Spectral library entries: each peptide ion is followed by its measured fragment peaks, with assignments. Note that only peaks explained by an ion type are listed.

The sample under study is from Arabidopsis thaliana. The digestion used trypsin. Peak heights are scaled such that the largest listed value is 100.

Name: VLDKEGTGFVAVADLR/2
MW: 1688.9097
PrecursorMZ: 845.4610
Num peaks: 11
244.130 28 internal DK
288.204 81 y2
403.231 18 y3
585.327 34 b5
681.866 23 y13(2+)
739.388 70 y14(2+)
743.446 20 y7
947.518 29 y9
1048.578 32 y10
1105.605 100 y11
1234.641 89 y12
ID confidence: very strong